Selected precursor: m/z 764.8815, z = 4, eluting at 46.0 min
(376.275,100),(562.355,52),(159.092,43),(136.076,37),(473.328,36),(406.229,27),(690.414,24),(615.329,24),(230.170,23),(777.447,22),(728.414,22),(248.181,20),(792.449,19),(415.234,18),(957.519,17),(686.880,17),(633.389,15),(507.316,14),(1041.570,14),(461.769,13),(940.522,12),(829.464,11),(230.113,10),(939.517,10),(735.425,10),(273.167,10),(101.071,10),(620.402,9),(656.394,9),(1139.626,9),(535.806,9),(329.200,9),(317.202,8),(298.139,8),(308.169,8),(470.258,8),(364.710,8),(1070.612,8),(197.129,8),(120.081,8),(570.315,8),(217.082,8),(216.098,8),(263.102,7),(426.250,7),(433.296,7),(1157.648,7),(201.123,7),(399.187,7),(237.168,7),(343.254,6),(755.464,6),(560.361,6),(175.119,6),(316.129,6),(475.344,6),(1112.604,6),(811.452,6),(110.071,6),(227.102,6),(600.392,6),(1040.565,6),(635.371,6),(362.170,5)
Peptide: [TMT6plex]-EQQLTQLSYWEEENGSQSGAWK[TMT6plex] (very strong, 99%)
Modifications: a TMT 6/10/11-plex tag on the N-terminus and a TMT 6/10/11-plex tag on K22
Formula: C129[13C]8H204N32[15N]2O45
Theoretical neutral mass: 3055.4929 Da
Precursor mass error: +1.3 ppm
Backbone bonds with an ion: 11 of 21
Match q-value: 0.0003
Source protein: Acetyl-coenzyme A carboxylase carboxyl transferase subunits beta/alpha (DQK91_13290, A0A6P1ZHS4)
Species: Oceanidesulfovibrio marinus
Neutral mass: 3055.497 Da
Identified fragments:
  101.071 Imm-Q
  136.076 Imm-Y
  159.092 Imm-W
  201.123 internal-LS
  216.098 internal-SQ
  230.113 internal-TQ
  230.170 whole tag
  273.167 y2-NH3 2+
  316.129 internal-WE
  317.202 y3 2+
  376.275 y1
  562.355 y2
  615.329 b3
  633.389 y3
  690.414 y4
  728.414 b4
  777.447 y5
  811.452 b5-H2O
  829.464 b5
  939.517 b6-H2O
  957.519 b6
  1070.612 b7
  1139.626 b8-H2O
  1157.648 b8

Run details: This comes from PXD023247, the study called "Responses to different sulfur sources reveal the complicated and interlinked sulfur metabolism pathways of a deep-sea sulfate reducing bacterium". Organism of origin: Oceanidesulfovibrio marinus. Conditions of this sample: run type: fraction series; strain: CS1; material: cells. Digestion enzyme: trypsin. Instrument: Q Exactive Plus; fragmentation: HCD.